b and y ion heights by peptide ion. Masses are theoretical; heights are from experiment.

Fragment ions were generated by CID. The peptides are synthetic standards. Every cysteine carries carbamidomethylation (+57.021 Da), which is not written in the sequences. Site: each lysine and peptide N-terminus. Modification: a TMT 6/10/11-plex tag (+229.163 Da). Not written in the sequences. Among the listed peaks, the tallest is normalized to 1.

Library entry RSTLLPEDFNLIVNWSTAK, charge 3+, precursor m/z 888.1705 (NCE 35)
{1842.03, 0.01} <b14>
{1727.99, 0.03} <b13>
{1636.89, 0.01} <y12>
{1628.92, 0.06} <b12>
{1521.86, 0.09} <y11>
{1515.84, 0.04} <b11>
{1402.75, 0.02} <b10>
{1374.79, 0.02} <y10>
{1288.71, 0.03} <b9>
{1260.75, 0.03} <y9>
{1147.67, 0.17} <y8>
{1144.12, 0.20} <b18^2+>
{1141.64, 0.12} <b8>
{1139.12, 0.03} <y18^2+>
{1108.60, 0.17} <b17^2+>
{1058.08, 0.26} <b16^2+>
{1045.08, 0.08} <y16^2+>
{1034.58, 0.42} <y7>
{1026.61, 0.07} <b7>
{1014.56, 0.66} <b15^2+>
{988.54, 0.07} <y15^2+>
{935.51, 0.56} <y6>
{932.00, 0.08} <y14^2+>
{921.52, 0.64} <b14^2+>
{897.57, 0.06} <b6>
{864.50, 1.00} <b13^2+>
{821.47, 0.39} <y5>
{818.95, 0.08} <y12^2+>
{814.96, 0.50} <b12^2+>
{800.52, 0.37} <b5>
{761.43, 0.02} <y11^2+>
{758.42, 0.76} <b11^2+>
{701.88, 0.20} <b10^2+>
{687.44, 0.03} <b4>
{644.86, 0.07} <b9^2+>
{635.39, 0.62} <y4>
{630.88, 0.02} <y9^2+>
{574.35, 0.02} <b3>
{571.32, 0.68} <b8^2+>
{548.36, 0.26} <y3>
{513.81, 0.08} <b7^2+>
{473.30, 0.10} <b2>
{468.26, 0.01} <y6^2+>
{449.29, 0.01} <b6^2+>
{447.31, 0.11} <y2>
{400.76, 0.06} <b5^2+>
{386.27, 0.01} <b1>
{376.28, 0.23} <y1>
{344.22, 0.01} <b4^2+>
{287.68, 0.01} <b3^2+>

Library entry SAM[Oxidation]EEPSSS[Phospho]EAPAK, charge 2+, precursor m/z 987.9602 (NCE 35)
{1658.72, 0.01} <y13>
{1599.64, 0.04} <b13>
{1440.65, 0.01} <y11>
{1431.55, 0.16} <b11>
{1360.52, 0.03} <b10>
{1311.60, 0.02} <y10>
{1231.48, 0.01} <b9>
{1182.56, 0.19} <y9>
{1085.51, 0.11} <y8>
{1064.48, 0.03} <b8>
{977.44, 0.01} <b7>
{911.44, 0.06} <y6>
{890.41, 1.00} <b6>
{829.86, 0.06} <y13^2+>
{794.34, 0.11} <y12^2+>
{793.36, 0.37} <b5>
{744.45, 0.14} <y5>
{720.83, 0.02} <y11^2+>
{664.32, 0.11} <b4>
{656.31, 0.03} <y10^2+>
{615.40, 0.19} <y4>
{544.37, 0.42} <y3>
{543.26, 0.06} <y8^2+>
{535.27, 0.04} <b3>
{447.31, 0.06} <y2>
{388.24, 0.03} <b2>
{376.28, 0.22} <y1>
{317.20, 0.02} <b1>

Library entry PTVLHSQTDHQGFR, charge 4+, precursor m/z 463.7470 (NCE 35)
{860.40, 0.04} <y7>
{777.48, 0.04} <b5>
{759.35, 0.02} <y6>
{673.36, 0.43} <b10^2+>
{663.32, 0.10} <y11^2+>
{644.33, 0.10} <y5>
{640.42, 0.76} <b4>
{606.78, 0.78} <y10^2+>
{604.83, 0.88} <b9^2+>
{559.96, 0.10} <b13^3+>
{547.31, 0.10} <b8^2+>
{538.25, 1.00} <y9^2+>
{527.34, 0.75} <b3>
{510.93, 0.06} <b12^3+>
{509.26, 0.14} <y13^3+>
{507.27, 0.57} <y4>
{496.79, 0.22} <b7^2+>
{494.73, 0.06} <y8^2+>
{491.93, 0.31} <b11^3+>
{475.57, 0.02} <y12^3+>
{449.24, 0.63} <b10^3+>
{442.55, 0.24} <y11^3+>
{432.76, 0.22} <b6^2+>
{430.70, 0.18} <y7^2+>
{428.27, 0.20} <b2>
{404.86, 0.29} <y10^3+>
{389.24, 0.24} <b5^2+>
{380.18, 0.24} <y6^2+>
{379.21, 0.59} <y3>
{359.17, 0.08} <y9^3+>
{322.19, 0.37} <y2>
{254.14, 0.06} <y4^2+>
{175.12, 0.10} <y1>